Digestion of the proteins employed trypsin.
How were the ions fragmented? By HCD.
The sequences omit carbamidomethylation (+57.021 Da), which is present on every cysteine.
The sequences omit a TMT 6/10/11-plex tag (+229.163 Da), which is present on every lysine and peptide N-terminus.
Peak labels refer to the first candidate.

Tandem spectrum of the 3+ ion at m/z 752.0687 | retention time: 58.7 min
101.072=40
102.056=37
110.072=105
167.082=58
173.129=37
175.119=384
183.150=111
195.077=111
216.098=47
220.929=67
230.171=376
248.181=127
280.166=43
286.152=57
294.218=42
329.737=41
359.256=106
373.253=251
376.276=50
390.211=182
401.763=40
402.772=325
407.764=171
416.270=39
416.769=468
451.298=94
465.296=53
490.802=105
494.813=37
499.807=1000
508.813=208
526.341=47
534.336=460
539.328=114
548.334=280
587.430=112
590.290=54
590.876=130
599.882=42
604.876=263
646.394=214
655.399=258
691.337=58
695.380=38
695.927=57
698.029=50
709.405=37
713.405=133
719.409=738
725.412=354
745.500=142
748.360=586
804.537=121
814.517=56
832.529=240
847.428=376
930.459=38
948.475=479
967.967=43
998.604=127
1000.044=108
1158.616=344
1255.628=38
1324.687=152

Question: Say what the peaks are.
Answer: 175.119 [y1 +R], 390.211 [y3 +SQ], 590.290 [y5 +AE], 691.337 [y6 +T], 748.360 [y7 +G], 847.428 [y8 +V], 948.475 [y9 +T], 1158.616 [y11 +PL], 587.430 [b1 +K], 294.218 [b1^2], 329.737 [b2^2 +A], 745.500 [b3 +S], 373.253 [b3^2], 832.529 [b4 +S], 416.769 [b4^2], 465.296 [b5^2 +P], 286.152 [y2-NH3], 930.459 [y9-H2O], 1324.687 [y13-H3PO4], 814.517 [b4-H2O], 407.764 [b4-H2O^2], 998.604 [b6-H3PO4], 499.807 [b6-H3PO4^2], 548.334 [b7-H3PO4^2], 604.876 [b8-H3PO4^2], 655.399 [b9-H3PO4^2], 695.380 [b9-H2O^2], 804.537 [a4], 719.409 [precursor-H3PO4^3], 216.098 [internal-SQ], 101.072 [immonium Q], 102.056 [immonium E], 230.171 [cleaved tag]

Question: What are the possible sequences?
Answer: {"KASSPS(+79.97)PLTVGTAESQR": "99%"}

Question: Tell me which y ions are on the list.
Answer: y1, y3, y5, y6, y7, y8, y9 and y11.

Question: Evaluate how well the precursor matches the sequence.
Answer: +3.1 ppm, based on a calculated m/z of 752.0663.